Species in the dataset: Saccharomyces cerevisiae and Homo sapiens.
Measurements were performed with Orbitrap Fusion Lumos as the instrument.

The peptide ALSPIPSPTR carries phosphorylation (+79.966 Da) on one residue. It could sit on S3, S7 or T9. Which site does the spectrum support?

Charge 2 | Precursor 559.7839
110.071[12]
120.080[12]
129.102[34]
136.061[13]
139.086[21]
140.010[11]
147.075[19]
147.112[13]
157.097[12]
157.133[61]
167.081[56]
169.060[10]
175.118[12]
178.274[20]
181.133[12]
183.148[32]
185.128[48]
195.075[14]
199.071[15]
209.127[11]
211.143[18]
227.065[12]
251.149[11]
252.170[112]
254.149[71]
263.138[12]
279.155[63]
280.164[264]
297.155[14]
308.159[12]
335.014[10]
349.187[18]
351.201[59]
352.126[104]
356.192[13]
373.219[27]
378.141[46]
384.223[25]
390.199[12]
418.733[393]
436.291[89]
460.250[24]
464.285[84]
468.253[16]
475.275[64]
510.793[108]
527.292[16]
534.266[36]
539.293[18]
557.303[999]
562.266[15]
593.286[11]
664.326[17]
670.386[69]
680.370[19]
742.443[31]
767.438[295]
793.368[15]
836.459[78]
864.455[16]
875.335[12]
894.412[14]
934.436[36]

The ion evidence from b3 at 352.126, y5 at 557.303 and y7 at 767.438 matches a modified S3 and not a modification on S7. Evidence: b3 at 352.126, y5 at 557.303 and y7 at 767.438. Fits S3. Does not fit T9. S3 carries the modification: ALS(+79.97)PIPSPTR.

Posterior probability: 0.99
Identified fragments:
157.133: a2
175.118: y1
183.148: internal PI-CO
185.128: b2
211.143: internal PI
254.149: b3-H3PO4
279.155: y5(2+)
351.201: b4-H3PO4
352.126: b3
356.192: y3-NH3
373.219: y3
378.141: internal LS(+79.97)P
384.223: y7(2+)
418.733: y8-H3PO4(2+)
460.250: y4
464.285: b5-H3PO4
475.275: y9-H3PO4(2+)
510.793: prec-H3PO4(2+)
534.266: a5
539.293: y5-H2O
557.303: y5
562.266: b5
670.386: y6
767.438: y7
836.459: y8-H3PO4
934.436: y8